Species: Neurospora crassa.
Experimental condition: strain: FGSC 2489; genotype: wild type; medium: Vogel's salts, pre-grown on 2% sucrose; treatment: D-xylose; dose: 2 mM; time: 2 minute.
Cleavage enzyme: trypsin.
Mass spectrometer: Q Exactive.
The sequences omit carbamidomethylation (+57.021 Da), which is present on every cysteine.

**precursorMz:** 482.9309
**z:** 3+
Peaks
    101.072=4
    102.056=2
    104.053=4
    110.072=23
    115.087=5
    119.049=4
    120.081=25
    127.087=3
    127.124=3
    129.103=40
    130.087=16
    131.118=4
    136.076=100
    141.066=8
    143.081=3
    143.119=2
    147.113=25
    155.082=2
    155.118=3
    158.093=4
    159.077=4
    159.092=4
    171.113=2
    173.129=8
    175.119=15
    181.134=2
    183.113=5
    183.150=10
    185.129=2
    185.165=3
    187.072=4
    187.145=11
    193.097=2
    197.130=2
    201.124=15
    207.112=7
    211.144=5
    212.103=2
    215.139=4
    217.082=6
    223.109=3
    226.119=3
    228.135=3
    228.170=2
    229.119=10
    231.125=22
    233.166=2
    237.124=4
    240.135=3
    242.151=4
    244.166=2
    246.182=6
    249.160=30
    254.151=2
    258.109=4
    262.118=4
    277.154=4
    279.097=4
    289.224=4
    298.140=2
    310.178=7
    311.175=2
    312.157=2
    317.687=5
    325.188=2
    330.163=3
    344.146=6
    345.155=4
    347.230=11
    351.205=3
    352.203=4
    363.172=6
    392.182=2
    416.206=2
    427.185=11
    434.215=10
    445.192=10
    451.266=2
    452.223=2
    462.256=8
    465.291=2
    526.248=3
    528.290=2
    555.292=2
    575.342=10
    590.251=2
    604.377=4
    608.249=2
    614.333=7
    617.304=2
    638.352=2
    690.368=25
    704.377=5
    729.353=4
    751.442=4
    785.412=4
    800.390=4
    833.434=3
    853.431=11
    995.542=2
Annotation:
y1 +K 147.113
y2 +Y 310.178
y5 +NTI 638.352
y6 +F 785.412
y8 +PL 995.542
b2 +AD 187.072
b4 +KH 452.223
y1-18 129.103
y1-17 130.087
b3-17 298.140
b4-18 434.215
a2 159.077
immonium H 110.072
immonium F 120.081
immonium Y 136.076
Ranking: {"ADKHPLFNTIYK": 0.99}
Modifications: none
Mass error: +2.9 ppm
Explained intensity: 38%
Backbone bonds with an ion: 6 of 11
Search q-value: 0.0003
From protein: 2-methoxy-6-polyprenyl-1,4-benzoquinol methylase, mitochondrial (COQ5, Q7S5Z2)
Location: 258-269
Neutral mass: 1445.771 Da